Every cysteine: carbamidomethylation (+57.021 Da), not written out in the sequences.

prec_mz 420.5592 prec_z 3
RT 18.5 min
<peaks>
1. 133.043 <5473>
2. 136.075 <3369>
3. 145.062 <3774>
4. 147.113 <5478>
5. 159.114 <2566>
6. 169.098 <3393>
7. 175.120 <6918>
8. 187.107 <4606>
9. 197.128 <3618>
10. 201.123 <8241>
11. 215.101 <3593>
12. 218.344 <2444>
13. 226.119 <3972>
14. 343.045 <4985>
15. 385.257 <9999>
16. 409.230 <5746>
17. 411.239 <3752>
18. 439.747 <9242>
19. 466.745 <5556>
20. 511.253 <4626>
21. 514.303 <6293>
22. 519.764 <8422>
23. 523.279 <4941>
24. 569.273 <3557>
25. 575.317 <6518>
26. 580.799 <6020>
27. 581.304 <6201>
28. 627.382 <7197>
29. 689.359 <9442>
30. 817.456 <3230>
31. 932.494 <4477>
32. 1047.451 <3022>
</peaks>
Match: VDLDKNESLAR
Match probability: 0.99
Mods: none
Precursor error: +3.2 ppm
Explained intensity: 34%
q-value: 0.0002
Residues whose order the peaks leave open: E7-A10
Peak labels:
- 175.120: y1
- 187.107: a2
- 215.101: b2
- 409.230: y7 2+
- 466.745: y8 2+
- 575.317: y5
- 580.799: y10 2+
- 581.304: y10 2+ 13C
- 689.359: y6
- 817.456: y7

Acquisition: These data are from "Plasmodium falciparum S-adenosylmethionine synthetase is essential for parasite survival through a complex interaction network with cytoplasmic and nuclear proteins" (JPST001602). Recorded for this sample: organism: Plasmodium falciparum; strain: NF54; extract: streptavidin pull-down of biotinylated proteins; method: nanoLC-MS/MS Orbitrap Exploris 480 DDA positive mode. Protein digestion was performed with trypsin. Peptide fragmentation: HCD.